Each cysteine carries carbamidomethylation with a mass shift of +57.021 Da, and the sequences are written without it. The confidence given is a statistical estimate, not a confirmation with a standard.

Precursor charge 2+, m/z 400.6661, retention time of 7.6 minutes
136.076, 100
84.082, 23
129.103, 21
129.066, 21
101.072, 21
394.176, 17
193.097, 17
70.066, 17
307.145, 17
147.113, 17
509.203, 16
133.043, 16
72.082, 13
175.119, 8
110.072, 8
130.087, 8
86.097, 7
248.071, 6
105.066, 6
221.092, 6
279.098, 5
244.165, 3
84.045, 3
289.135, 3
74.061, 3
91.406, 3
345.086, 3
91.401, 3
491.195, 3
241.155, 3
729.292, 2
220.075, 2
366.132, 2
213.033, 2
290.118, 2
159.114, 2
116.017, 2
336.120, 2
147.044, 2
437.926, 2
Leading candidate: AGYDSCK, probability 99%
Mods: only the fixed ones; Calculated monoisotopic mass: 799.3171 Da; Precursor error: +0.7 ppm; Explained intensity: 79%; Backbone bonds with an ion: 6 of 6; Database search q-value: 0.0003; Precursor neutral mass: 799.318 Da; Order not fixed by the main ion series: none
Peak assignments:
136.076, 100 immonium Y
84.082, 23 immonium K-17
129.103, 21 y1-18
129.066, 21 b2
101.072, 21 a2
394.176, 17 y3
193.097, 17 int GY-28
70.066, 17 ?
307.145, 17 y2
147.113, 17 y1
509.203, 16 y4
133.043, 16 immonium C(cam)
72.082, 13 ?
175.119, 8 ?
110.072, 8 ?
130.087, 8 y1-17
86.097, 7 ?
248.071, 6 int SC
105.066, 6 ?
221.092, 6 int GY
279.098, 5 int YD
244.165, 3 ?
84.045, 3 ?
289.135, 3 y2-18
74.061, 3 ?
91.406, 3 ?
345.086, 3 ?
91.401, 3 ?
491.195, 3 y4-18
241.155, 3 ?
729.292, 2 y6
220.075, 2 int SC-28
366.132, 2 int YDS
213.033, 2 ?
290.118, 2 y2-17
159.114, 2 ?
116.017, 2 ?
336.120, 2 int GYD
147.044, 2 ?
437.926, 2 ?

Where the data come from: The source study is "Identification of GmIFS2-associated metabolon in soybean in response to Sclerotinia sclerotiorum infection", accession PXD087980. The analysed material came from Glycine max. Sample details: strain: Williams 82; material: stem; genotype: GmIFS2-YFP transgenic; treatment: Sclerotinia sclerotiorum infection; extract: anti-GFP co-immunoprecipitation. The proteins were cleaved with trypsin. Mass spectrometer: Q Exactive.